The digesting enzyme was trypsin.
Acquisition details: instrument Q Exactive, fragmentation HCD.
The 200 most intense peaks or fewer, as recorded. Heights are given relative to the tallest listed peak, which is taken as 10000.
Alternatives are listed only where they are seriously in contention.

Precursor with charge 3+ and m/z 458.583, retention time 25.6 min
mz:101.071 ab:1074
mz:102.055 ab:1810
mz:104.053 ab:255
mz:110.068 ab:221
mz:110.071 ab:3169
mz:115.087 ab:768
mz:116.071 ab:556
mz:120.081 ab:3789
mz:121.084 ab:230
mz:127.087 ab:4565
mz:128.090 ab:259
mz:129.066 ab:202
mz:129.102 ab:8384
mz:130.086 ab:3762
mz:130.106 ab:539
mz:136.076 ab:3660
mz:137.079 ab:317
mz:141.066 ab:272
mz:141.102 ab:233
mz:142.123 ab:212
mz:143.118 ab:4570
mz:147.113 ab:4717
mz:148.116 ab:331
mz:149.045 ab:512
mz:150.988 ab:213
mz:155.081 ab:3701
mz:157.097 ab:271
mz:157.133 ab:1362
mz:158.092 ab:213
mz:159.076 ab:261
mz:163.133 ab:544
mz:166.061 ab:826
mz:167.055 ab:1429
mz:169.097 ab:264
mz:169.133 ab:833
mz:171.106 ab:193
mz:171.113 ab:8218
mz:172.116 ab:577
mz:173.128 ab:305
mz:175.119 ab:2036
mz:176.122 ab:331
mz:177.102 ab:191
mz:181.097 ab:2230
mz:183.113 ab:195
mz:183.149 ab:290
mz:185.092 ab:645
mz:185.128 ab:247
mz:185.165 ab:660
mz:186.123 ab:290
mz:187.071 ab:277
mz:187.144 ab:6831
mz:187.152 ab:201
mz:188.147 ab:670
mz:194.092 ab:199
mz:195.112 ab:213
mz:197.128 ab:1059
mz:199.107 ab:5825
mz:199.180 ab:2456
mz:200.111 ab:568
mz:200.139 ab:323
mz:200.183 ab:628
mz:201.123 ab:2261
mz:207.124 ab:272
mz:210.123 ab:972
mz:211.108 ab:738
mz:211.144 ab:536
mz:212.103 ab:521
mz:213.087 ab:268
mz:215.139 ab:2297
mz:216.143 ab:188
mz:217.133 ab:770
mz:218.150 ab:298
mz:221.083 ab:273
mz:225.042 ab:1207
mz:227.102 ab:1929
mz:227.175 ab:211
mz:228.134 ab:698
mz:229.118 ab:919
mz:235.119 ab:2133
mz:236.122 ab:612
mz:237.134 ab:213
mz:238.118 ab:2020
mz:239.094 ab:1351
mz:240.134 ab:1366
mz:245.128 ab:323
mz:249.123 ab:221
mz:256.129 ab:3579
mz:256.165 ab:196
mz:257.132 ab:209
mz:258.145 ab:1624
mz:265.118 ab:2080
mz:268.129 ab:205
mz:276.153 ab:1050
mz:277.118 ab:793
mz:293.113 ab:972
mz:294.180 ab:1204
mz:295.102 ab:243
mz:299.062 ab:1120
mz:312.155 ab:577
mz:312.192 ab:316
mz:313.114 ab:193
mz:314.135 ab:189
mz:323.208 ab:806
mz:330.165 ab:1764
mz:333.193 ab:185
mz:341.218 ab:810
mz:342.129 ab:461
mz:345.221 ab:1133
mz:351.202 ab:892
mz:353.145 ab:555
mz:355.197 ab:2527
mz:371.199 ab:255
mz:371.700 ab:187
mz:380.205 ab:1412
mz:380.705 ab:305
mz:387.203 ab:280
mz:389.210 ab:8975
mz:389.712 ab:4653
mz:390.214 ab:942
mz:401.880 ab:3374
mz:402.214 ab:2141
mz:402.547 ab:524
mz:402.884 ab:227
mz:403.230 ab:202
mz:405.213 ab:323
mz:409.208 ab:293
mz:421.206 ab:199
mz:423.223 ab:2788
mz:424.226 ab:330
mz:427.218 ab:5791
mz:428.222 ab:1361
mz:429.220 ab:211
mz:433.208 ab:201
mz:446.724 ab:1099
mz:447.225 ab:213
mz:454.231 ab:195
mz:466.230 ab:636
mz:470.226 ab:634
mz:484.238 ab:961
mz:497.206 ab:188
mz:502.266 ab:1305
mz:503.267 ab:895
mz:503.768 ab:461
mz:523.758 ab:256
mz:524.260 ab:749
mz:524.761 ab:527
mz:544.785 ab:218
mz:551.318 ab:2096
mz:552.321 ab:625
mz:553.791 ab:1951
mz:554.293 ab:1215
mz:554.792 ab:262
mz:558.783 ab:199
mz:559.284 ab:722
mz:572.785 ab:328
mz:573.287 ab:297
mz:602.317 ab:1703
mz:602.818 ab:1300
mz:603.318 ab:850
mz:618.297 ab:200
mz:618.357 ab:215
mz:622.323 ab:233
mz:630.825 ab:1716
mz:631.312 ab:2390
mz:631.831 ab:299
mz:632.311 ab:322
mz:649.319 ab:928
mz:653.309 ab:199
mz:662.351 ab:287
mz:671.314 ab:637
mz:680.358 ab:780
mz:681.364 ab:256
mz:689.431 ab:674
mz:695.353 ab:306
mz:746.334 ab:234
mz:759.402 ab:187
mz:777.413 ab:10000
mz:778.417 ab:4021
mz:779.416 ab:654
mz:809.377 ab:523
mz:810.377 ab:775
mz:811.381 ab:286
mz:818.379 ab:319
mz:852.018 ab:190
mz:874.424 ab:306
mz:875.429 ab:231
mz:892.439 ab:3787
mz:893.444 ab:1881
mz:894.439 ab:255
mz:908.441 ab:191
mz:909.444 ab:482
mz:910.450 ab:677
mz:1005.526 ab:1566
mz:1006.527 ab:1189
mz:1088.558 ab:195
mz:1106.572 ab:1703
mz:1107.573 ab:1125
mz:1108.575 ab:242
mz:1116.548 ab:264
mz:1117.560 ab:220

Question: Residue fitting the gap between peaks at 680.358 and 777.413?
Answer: It works out to 97.055, which fits proline (P) (residue mass 97.053).

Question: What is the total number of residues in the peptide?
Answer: A total of 12 residues.

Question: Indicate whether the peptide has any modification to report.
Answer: No.

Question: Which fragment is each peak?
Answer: y1+ +K 147.113; y2+ +E 276.153; y3+ +F 423.223; y4+ +K 551.318; y5+ +E 680.358; y6+ +P 777.413; y6++ 389.210; y7+ +D 892.439; y7++ 446.724; y8+ +L 1005.526; y9+ +T 1106.572; y9++ 553.791; y10++ +P 602.317; y10+++ 401.880; y11++ +G 630.825; b2+ +LG 171.113; y1-H2O+ 129.102; y1-NH3+ 130.086; y2-H2O+ 258.145; y3-H2O+ 405.213; y5-H2O+ 662.351; y6-H2O+ 759.402; y6-H2O++ 380.205; y7-H2O+ 874.424; y9-H2O+ 1088.558; y9-H2O++ 544.785; b4-H2O+ 351.202; a2+ 143.118; int. GPT-H2O 238.118; int. GPT 256.129; int. PTL-H2O 294.180; int. TLD-H2O 312.155; int. PTL 312.192; int. TLD 330.165; int. DPE 342.129; int. PEK 355.197; int. PTLD 427.218; int. DPEK 470.226; int. PEKF 502.266; int. PEKFE 631.312; int. PTLDPE 653.309; imm. E 102.055; imm. F 120.081; imm. F isotope 121.084; y1-H2O+ isotope 130.106; y1+ isotope 148.116; b2+ isotope 172.116; int. GPT isotope 257.132; y6-H2O++ isotope 380.705; y6++ isotope 389.712; y6++ 2nd isotope 390.214; y10+++ isotope 402.214; y10+++ 2nd isotope 402.547; y10+++ 3rd isotope 402.884; y3+ isotope 424.226; int. PTLD isotope 428.222; y7++ isotope 447.225; int. PEKF isotope 503.267; y4+ isotope 552.321; y9++ isotope 554.293; y9++ 2nd isotope 554.792; y10++ isotope 602.818; y10++ 2nd isotope 603.318; int. PEKFE isotope 632.311; y5+ isotope 681.364; y6+ isotope 778.417; y6+ 2nd isotope 779.416; y7-H2O+ isotope 875.429; y7+ isotope 893.444; y7+ 2nd isotope 894.439; y8+ isotope 1006.527; y9+ isotope 1107.573; y9+ 2nd isotope 1108.575

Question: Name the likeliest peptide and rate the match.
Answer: LGPTLDPEKFEK
Assignment confidence: confident, 99%